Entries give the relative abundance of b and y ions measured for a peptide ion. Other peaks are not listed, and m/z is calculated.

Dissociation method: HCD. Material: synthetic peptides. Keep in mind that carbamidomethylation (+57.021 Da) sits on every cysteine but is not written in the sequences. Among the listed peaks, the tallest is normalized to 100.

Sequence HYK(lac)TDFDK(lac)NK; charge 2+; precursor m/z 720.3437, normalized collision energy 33
147.11 20 y1
261.16 38 y2
301.13 100 b2
461.27 38 y3
501.25 26 b3
576.30 16 y4
602.29 7 b4
651.81 2 y9 2+
717.32 24 b5
723.37 23 y5
838.39 14 y6
864.39 8 b6
939.44 38 y7
979.42 40 b7
1139.56 52 y8
1179.53 18 b8
1293.57 5 b9
1302.62 42 y9

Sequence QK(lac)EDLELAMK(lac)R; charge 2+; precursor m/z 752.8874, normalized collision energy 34
175.12 46 y1
329.18 11 b2
375.24 14 y2
458.22 7 b3
506.28 31 y3
577.31 60 y4
690.40 73 y5
819.44 73 y6
932.52 45 y7
1047.55 73 y8
1176.59 100 y9
1376.71 6 y10

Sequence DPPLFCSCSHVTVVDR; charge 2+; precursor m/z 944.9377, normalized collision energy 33
175.12 52 y1
213.09 21 b2
290.15 7 y2
310.14 39 b3
389.21 12 y3
423.22 17 b4
570.29 11 b5
589.33 27 y5
688.40 12 y6
733.83 14 y12 2+
825.46 13 y7
838.90 30 y14 2+
887.42 100 y15 2+
912.49 15 y8
1072.52 18 y9
1319.58 52 y11
1466.65 30 y12
1579.74 12 y13
1599.73 6 b14
1676.79 26 y14